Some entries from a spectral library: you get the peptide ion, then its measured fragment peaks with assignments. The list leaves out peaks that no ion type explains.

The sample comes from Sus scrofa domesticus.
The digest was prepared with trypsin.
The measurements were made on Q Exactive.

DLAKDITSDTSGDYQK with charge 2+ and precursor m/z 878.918
#1 101.071   5 (imm Q)
#2 129.102   100 (y1-18)
#3 130.086   4 (y1-17)
#4 136.075   25 (imm Y)
#5 147.112   14 (y1)
#6 200.139   25 (int. AK)
#7 201.123   41 (a2)
#8 229.117   32 (b2)
#9 257.162   9 (y2-18)
#10 258.144   11 (y2-17)
#11 275.170   4 (y2)
#12 292.130   5 (int. YQ)
#13 300.156   4 (b3)
#14 428.249   10 (b4)
#15 438.235   18 (y3)
#16 525.265   4 (b5-18)
#17 543.278   29 (b5)
#18 610.284   5 (y5)
#19 656.355   12 (b6)
#20 798.354   14 (y7)
#21 913.378   10 (y8)
#22 1000.410   21 (y9)
#23 1101.467   40 (y10)
#24 1214.554   16 (y11)
#25 1329.566   28 (y12)
Confidence: confident